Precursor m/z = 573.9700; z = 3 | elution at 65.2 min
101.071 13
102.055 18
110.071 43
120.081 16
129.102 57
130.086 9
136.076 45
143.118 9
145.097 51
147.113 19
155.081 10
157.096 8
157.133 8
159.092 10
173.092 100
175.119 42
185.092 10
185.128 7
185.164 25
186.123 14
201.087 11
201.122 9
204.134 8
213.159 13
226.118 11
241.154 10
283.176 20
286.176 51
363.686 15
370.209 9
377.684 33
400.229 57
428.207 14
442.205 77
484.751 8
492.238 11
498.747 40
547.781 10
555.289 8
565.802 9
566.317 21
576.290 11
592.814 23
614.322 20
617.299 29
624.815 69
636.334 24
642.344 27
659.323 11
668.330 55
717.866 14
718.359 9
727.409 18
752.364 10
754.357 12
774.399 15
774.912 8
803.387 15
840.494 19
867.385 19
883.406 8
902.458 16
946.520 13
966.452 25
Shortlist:
1. TALVSPGKVDLM[Oxidation]TSER, 99%
Molecular formula: C72H126N20O26S
Monoisotopic mass: 1718.8873 Da
Precursor mass error: +0.5 ppm
Backbone bonds with an ion: 11 of 15
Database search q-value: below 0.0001
Organism: Mus musculus
Observed mass: 1718.888 Da
Order not fixed by the main ion series: T1-A2, L11-M12, T13-E15
Peak assignments:
m/z 175.12: y1+
m/z 492.24: y4+
m/z 752.36: y6+
m/z 867.39: y7+
m/z 966.45: y8+
m/z 547.78: y9++
m/z 576.29: y10++
m/z 624.82: y11++
m/z 668.33: y12++
m/z 717.87: y13++
m/z 774.40: y14++
m/z 173.09: b2+
m/z 286.18: b3+
m/z 803.39: y7-CH4SO+
m/z 902.46: y8-CH4SO+
m/z 592.81: y11-CH4SO++
m/z 636.33: y12-CH4SO++
m/z 659.32: y12-H2O++
m/z 155.08: b2-H2O+
m/z 145.10: a2+
m/z 283.18: int(PGK)
m/z 370.21: int(SPGK)
m/z 102.06: E immonium
m/z 718.36: y13++ isotope
m/z 774.91: y14++ isotope

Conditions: Organisms in this study: Mus musculus and Rattus norvegicus. Sample details: material: brain membrane fraction; treatment: none (input membranes); method: Q Exactive HF-X, HCD top25. Proteins were proteolysed with trypsin. Fragmentation = HCD.